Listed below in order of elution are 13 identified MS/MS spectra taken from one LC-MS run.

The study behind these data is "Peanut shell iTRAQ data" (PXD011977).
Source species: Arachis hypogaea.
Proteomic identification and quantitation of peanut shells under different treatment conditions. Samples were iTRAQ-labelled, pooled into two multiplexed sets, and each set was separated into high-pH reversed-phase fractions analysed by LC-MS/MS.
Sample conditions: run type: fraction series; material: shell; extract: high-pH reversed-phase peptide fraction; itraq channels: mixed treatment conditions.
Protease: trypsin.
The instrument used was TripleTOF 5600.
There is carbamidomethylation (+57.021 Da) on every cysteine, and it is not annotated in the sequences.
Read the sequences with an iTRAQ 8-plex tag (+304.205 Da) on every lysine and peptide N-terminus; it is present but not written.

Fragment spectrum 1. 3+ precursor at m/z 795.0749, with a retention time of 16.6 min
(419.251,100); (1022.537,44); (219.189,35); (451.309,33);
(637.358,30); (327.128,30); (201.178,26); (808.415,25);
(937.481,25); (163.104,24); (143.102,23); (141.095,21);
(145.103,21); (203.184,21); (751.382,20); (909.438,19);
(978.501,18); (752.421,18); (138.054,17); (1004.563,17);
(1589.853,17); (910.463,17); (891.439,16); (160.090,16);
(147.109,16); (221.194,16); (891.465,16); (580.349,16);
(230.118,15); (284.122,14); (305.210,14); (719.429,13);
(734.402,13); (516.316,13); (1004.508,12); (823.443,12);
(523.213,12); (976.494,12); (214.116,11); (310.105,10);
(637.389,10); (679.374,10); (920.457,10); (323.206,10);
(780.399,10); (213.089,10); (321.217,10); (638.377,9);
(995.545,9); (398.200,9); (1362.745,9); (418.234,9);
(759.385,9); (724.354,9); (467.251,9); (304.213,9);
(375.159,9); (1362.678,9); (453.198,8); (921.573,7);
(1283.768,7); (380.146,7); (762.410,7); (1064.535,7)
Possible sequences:
* NPYETLPDNVNANGEK: 90%
Modifications: only the fixed ones; Precursor neutral mass: 2382.203 Da
What each peak is: y1 451.31 | y3 637.39 | b1 419.25 | b2 516.32 | b3 679.37 | b4 808.42 | b6 1022.54 | y4-NH3 734.40 | b5-H2O 891.44 | internal PDN 327.13 | whole tag 305.21

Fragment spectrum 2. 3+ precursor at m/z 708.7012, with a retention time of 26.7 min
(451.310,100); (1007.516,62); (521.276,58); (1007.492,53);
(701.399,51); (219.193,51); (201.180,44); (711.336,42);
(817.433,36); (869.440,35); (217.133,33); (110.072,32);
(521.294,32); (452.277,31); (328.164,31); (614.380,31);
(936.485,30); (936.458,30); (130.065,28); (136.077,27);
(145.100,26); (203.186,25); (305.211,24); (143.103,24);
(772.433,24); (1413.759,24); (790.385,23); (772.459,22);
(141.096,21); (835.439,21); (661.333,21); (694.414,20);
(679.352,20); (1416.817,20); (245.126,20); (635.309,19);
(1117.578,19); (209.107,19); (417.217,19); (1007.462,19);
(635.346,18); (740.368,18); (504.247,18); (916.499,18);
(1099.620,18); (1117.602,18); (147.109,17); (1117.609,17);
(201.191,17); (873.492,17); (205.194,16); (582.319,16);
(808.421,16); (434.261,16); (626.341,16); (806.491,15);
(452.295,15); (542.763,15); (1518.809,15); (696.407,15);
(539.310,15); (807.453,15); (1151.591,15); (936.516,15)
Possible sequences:
* TDWTQAPFTASYK: 99%
Modifications: only the fixed ones; Precursor neutral mass: 2123.082 Da
What each peak is: y1 451.31 | y2 614.38 | y4 772.46 | y5 873.49 | y7 1117.61 | b2 521.29 | b4 808.42 | b5 936.49 | b6 1007.52 | y7-H2O 1099.62 | internal APFT 417.22 | internal PFTAS 504.25 | imm. Y 136.08

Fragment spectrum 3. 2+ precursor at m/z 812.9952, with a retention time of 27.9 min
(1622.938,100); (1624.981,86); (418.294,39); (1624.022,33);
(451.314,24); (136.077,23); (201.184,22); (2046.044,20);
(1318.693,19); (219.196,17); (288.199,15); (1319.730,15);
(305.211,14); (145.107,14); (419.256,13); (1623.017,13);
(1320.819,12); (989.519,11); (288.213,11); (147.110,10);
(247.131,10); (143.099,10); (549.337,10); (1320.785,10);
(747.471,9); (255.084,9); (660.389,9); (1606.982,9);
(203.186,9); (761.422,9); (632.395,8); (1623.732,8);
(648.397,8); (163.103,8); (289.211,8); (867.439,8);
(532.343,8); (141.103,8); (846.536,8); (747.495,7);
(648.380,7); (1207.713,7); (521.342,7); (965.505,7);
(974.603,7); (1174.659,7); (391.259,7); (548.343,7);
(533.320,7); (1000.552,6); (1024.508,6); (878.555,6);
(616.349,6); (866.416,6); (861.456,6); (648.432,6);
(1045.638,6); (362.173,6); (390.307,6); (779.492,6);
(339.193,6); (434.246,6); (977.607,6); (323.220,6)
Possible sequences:
* LMVVVQAEK: 99%
Modifications: only the fixed ones; Precursor neutral mass: 1623.976 Da
What each peak is: y1 451.31 | y6 977.61 | y8 1207.71 | b1 418.29 | b2 549.34 | b3 648.40 | b4 747.47 | b5 846.54 | b6 974.60 | b7 1045.64 | b8 1174.66 | a1 390.31 | a2 521.34 | precursor 1624.98 | whole tag 305.21

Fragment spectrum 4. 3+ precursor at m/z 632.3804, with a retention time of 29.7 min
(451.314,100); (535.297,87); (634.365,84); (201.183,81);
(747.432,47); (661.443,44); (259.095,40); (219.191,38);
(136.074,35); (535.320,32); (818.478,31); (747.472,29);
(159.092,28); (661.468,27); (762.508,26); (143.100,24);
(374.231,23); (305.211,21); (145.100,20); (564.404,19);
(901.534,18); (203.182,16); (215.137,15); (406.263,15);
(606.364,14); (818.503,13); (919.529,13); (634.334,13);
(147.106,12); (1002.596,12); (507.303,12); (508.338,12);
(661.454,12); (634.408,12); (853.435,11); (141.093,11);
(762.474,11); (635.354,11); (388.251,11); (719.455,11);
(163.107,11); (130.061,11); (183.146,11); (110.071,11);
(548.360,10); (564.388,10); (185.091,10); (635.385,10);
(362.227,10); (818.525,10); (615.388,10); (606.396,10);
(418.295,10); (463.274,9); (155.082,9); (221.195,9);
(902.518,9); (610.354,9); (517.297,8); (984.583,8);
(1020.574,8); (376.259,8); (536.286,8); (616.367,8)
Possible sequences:
* TEVLATTITPLK: 99%
Modifications: only the fixed ones; Precursor neutral mass: 1894.119 Da
What each peak is: y1 451.31 | y2 564.40 | y3 661.45 | y4 762.51 | b1 406.26 | b2 535.30 | b3 634.37 | b5 818.50 | b6 919.53 | b7 1020.57 | b2-H2O 517.30 | b3-H2O 616.37 | b6-H2O 901.53 | b7-H2O 1002.60 | a2 507.30 | whole tag 305.21

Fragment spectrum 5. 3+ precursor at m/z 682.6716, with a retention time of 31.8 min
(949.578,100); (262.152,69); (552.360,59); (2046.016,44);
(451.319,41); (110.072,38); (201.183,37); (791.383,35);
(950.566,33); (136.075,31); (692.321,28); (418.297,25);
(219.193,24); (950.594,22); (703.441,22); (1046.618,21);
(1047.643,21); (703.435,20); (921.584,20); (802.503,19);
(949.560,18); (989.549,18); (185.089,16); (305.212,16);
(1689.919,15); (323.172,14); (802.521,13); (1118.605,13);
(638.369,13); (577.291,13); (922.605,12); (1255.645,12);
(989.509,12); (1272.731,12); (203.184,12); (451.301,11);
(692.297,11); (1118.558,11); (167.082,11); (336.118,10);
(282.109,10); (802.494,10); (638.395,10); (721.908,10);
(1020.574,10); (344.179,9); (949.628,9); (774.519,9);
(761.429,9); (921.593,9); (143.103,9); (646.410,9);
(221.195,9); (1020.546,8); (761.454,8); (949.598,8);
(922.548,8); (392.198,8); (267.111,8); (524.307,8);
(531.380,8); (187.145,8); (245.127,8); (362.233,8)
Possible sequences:
* LIDDLDEHVDVTDSR: 99%
Modifications: only the fixed ones; Source protein: t-SNARE coiled-coil homology domain-containing protein (Ahy_A01g004673, A0A445EWR8); Precursor neutral mass: 2044.993 Da
What each peak is: y2 262.15 | y5 577.29 | y6 692.32 | y7 791.38 | b1 418.30 | b2 531.38 | b3 646.41 | b4 761.43 | b6 989.55 | b7 1118.61 | b8 1255.65 | y2-NH3 245.13 | y12-NH3++ 692.30 | precursor 2046.02 | imm. H 110.07 | whole tag 305.21

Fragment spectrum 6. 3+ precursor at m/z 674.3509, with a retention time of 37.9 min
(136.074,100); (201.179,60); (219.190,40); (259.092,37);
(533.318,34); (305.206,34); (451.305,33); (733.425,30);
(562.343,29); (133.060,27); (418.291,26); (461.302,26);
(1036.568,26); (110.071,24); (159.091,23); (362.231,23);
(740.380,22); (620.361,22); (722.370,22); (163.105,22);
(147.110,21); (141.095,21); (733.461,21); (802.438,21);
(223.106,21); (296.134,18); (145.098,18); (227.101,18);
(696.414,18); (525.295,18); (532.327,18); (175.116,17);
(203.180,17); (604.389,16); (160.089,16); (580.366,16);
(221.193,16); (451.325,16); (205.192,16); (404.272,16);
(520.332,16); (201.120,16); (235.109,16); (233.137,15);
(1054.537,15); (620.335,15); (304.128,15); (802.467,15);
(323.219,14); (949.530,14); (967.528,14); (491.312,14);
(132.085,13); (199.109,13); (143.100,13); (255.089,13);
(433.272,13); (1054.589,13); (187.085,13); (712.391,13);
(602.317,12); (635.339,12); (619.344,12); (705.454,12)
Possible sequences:
* GYAGSIIEYQDFVVR: 90%
Modifications: only the fixed ones; Precursor neutral mass: 2020.031 Da
What each peak is: y1 175.12 | y4 520.33 | y5 635.34 | b1 362.23 | b2 525.30 | b5 740.38 | b5-H2O 722.37 | a5 712.39 | imm. Y 136.07

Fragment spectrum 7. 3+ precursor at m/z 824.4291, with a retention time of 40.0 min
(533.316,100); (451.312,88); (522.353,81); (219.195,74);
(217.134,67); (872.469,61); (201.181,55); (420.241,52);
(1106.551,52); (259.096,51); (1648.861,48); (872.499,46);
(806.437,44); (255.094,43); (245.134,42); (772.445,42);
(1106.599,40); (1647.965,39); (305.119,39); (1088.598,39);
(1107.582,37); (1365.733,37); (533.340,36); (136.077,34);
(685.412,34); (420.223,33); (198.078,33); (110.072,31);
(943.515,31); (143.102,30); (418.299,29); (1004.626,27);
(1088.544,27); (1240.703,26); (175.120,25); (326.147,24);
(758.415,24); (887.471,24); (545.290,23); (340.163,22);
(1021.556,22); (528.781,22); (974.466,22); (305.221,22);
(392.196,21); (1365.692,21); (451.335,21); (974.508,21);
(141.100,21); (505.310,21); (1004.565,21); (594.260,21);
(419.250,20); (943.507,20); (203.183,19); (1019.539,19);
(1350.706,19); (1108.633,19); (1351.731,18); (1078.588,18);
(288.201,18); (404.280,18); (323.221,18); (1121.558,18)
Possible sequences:
* DLPAGNFSPFFSDSYAK: 99%
Modifications: only the fixed ones; Precursor neutral mass: 2470.265 Da
What each peak is: y1 451.31 | y2 522.35 | y3 685.41 | y4 772.45 | y5 887.47 | y6 974.51 | y7 1121.56 | y9 1365.69 | b1 420.24 | b2 533.32 | b5 758.42 | b6 872.47 | b7 1019.54 | b8 1106.60 | b10 1350.71 | b8-H2O 1088.54 | internal PFF 392.20 | imm. Y 136.08

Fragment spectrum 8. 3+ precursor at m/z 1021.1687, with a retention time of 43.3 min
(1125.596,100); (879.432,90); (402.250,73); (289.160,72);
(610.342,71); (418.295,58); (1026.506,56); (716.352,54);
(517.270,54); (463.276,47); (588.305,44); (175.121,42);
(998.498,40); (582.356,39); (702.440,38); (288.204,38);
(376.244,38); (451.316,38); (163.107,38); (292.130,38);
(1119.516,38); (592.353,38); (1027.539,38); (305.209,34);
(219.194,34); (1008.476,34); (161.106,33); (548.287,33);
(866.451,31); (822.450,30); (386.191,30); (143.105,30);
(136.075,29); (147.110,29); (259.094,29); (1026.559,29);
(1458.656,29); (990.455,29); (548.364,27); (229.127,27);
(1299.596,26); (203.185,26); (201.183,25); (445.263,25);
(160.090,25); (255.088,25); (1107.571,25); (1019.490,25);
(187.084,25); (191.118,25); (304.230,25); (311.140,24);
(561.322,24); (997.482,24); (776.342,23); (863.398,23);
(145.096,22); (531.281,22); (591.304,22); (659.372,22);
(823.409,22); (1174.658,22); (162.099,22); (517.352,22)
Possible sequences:
* ASFPDGFVFGTSSSAYQYEGAADIGGR: 90%
Modifications: only the fixed ones; Source protein: Beta-glucosidase (Ahy_B05g074352, A0A444YYM1); Precursor neutral mass: 3060.484 Da
What each peak is: y1 175.12 | y3 289.16 | y4 402.25 | y5 517.27 | y6 588.31 | y8 716.35 | y10 1008.48 | y12 1299.60 | b1 376.24 | b2 463.28 | b3 610.34 | b6 879.43 | b7 1026.51 | b8 1125.60 | y10-H2O 990.46 | y11-NH3 1119.52 | b2-H2O 445.26 | b8-H2O 1107.57 | a3 582.36 | imm. Y 136.08 | whole tag 305.21

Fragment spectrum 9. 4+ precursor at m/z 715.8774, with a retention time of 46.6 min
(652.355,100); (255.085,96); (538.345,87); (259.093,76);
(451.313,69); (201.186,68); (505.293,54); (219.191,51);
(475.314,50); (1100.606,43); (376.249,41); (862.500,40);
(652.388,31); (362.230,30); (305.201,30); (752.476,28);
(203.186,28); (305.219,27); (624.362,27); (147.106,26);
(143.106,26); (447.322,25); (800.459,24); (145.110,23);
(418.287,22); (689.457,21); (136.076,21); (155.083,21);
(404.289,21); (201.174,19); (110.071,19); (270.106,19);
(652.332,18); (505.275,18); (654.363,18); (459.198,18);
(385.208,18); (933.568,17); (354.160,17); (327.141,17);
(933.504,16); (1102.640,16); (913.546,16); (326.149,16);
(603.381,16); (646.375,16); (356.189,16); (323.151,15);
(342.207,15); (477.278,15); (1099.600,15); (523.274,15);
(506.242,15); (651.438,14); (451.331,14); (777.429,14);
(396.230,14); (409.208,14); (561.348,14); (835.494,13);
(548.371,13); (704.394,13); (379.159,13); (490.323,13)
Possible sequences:
* AEFPLANATMDGFGGPDLTISK: 90%
Modifications: only the fixed ones; Precursor neutral mass: 2859.480 Da
What each peak is: y1 451.31 | y2 538.35 | y3 651.44 | y4 752.48 | b1 376.25 | b2 505.29 | b3 652.36 | b5 862.50 | b8-H2O 1100.61 | a3 624.36 | internal GPD 270.11

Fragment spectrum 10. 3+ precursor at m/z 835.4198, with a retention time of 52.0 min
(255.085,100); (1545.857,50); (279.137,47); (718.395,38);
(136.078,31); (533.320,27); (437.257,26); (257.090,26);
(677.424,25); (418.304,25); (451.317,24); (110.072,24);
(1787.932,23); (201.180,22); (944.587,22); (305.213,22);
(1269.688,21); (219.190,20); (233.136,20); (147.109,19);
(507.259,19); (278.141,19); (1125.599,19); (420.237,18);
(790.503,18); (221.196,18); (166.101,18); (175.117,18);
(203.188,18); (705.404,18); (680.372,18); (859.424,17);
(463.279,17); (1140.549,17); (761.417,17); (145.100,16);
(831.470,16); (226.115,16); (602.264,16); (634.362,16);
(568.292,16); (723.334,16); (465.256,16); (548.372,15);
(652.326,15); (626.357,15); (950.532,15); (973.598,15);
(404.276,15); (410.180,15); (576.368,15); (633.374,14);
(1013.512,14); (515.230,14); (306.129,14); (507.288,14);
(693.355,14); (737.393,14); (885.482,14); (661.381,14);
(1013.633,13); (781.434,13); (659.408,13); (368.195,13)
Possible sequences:
* ASLTICFYDPPGNVIGESPY: 90%
Modifications: only the fixed ones; Precursor neutral mass: 2503.238 Da
What each peak is: y2 279.14 | b2 463.28 | b3 576.37 | b4 677.42 | b5 790.50 | b6 950.53 | b4-H2O 659.41 | a3 548.37 | imm. Y 136.08 | whole tag 305.21

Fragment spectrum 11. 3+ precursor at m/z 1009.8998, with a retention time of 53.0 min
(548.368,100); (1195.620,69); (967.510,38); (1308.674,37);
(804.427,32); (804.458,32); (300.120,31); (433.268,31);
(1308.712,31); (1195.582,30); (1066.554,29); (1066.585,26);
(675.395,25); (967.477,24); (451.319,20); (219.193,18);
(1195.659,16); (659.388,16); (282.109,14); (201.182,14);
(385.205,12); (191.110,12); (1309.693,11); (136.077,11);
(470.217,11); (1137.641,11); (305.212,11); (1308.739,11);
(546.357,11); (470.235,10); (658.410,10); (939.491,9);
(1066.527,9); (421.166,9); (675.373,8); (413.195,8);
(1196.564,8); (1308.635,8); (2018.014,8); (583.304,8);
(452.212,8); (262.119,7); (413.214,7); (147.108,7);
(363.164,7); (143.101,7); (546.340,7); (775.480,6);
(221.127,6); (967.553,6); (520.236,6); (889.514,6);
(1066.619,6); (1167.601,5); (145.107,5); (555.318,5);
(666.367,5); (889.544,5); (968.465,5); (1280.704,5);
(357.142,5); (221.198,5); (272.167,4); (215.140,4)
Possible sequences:
* QLEEYVEIPSDIGITFNVQPK: 99%
Modifications: only the fixed ones; Precursor neutral mass: 3026.678 Da
What each peak is: y1 451.32 | y2 548.37 | y5 889.54 | y7 1137.64 | b1 433.27 | b2 546.36 | b3 675.40 | b4 804.43 | b5 967.51 | b6 1066.59 | b7 1195.62 | b8 1308.71 | a8 1280.70 | internal IT 215.14 | internal FN 262.12 | internal PSD-H2O 282.11 | internal PSD 300.12 | imm. Y 136.08 | whole tag 305.21

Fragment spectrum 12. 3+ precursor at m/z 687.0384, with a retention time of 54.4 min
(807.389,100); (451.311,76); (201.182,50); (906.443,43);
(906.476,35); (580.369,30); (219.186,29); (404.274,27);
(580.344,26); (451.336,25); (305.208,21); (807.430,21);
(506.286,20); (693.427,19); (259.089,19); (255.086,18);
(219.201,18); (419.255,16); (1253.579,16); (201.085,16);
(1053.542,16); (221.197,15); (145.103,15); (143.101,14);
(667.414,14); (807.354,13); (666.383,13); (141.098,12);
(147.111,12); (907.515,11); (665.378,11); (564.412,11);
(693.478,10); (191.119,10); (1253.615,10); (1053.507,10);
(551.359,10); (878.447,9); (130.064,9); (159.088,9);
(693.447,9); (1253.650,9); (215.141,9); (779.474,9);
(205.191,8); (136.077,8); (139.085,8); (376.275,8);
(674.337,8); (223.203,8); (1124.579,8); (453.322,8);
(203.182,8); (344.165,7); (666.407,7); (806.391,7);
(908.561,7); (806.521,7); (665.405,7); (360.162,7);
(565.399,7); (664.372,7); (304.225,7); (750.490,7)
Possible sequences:
* NSWDVFAEILEK: 99%
Modifications: only the fixed ones; Precursor neutral mass: 2058.093 Da
What each peak is: y1 451.31 | y2 580.37 | y3 693.45 | y4 806.52 | b1 419.26 | b2 506.29 | b4 807.39 | b5 906.48 | b6 1053.54 | b7 1124.58 | b8 1253.62 | a3 664.37

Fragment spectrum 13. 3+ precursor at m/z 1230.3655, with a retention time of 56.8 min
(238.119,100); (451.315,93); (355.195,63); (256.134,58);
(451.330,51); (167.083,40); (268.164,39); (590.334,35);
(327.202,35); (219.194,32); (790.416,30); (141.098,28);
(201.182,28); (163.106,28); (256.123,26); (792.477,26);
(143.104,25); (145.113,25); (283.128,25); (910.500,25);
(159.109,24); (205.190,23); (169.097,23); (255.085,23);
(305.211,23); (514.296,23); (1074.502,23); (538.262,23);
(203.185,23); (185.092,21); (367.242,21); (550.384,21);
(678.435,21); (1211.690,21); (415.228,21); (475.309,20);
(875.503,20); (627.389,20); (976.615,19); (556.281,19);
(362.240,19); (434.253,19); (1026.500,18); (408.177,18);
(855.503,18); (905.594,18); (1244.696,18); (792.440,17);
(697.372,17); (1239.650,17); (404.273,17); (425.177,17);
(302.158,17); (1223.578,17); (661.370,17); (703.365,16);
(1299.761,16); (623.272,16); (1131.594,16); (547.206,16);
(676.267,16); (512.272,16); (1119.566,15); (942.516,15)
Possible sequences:
* GLDAELLDLSWNKLEGDGSVLFGAEK: 90%
Modifications: only the fixed ones; Precursor neutral mass: 3688.075 Da
What each peak is: y1 451.32 | y5 855.50 | y9 1211.69 | b1 362.24 | b2 475.31 | b3 590.33 | b4 661.37 | b5 790.42 | b8 1131.59 | b9 1244.70 | b17++ 1239.65 | whole tag 305.21